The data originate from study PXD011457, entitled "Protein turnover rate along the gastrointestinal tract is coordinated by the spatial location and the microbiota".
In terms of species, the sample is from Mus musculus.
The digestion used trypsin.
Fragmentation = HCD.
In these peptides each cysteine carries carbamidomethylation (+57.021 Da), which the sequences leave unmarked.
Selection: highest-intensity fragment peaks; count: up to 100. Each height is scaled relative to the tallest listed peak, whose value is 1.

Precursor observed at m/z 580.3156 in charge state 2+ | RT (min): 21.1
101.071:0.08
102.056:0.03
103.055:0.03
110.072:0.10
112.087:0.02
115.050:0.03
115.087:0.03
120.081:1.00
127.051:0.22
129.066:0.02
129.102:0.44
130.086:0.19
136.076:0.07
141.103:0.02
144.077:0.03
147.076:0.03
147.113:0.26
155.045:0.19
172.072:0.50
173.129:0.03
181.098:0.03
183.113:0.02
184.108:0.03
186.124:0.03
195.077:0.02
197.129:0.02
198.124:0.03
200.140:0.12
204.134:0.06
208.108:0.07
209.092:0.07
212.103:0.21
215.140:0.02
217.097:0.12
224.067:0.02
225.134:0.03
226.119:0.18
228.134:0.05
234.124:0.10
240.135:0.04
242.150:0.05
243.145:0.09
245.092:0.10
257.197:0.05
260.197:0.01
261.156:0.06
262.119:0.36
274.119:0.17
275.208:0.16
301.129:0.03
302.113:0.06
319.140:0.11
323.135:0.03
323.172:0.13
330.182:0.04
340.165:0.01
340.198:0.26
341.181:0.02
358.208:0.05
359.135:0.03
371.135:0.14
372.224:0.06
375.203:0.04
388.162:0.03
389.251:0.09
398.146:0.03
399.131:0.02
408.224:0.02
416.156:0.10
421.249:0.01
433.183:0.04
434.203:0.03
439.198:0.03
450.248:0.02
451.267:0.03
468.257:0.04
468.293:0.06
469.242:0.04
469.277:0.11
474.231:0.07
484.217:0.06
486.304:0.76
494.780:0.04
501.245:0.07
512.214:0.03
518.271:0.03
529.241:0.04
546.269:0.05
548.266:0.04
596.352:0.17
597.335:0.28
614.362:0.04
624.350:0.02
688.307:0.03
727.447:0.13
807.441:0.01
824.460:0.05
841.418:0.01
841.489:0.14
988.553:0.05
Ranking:
#1 GNFNIQPNKK (high)
Calculated monoisotopic mass: 1158.6146 Da; Error: +1.8 ppm; Protein match: NADH-cytochrome b5 reductase 1 (Cyb5r1, Q9DB73); Protein positions: 159-168; Precursor neutral mass: 1158.617 Da
Matched peaks: 101.071 (immonium Q), 120.081 (immonium F), 129.102 (y1-H2O), 130.086 (y1-NH3), 144.077 (a2), 147.113 (y1), 155.045 (b2-NH3), 172.072 (b2), 184.108 (internal PN-CO), 198.124 (internal QP-CO), 200.140 (internal NI-CO), 212.103 (internal PN), 226.119 (internal QP), 228.134 (internal NI), 234.124 (internal NF-CO), 242.150 (internal IQ), 243.145 (internal NK), 257.197 (y2-H2O), 262.119 (internal NF), 275.208 (y2), 301.129 (b3-H2O), 302.113 (b3-NH3), 319.140 (b3), 340.165 (internal QPN), 340.198 (internal PNK), 372.224 (y3-NH3), 375.203 (internal FNI), 389.251 (y3), 416.156 (b4-NH3), 421.249 (y7 2+), 433.183 (b4), 468.257 (internal QPNK), 468.293 (y4-H2O), 469.277 (y4-NH3), 486.304 (y4), 494.780 (y8 2+), 518.271 (a5), 529.241 (b5-NH3), 546.269 (b5), 597.335 (y5-NH3), 614.362 (y5), 727.447 (y6), 824.460 (y7-NH3), 841.489 (y7), 988.553 (y8)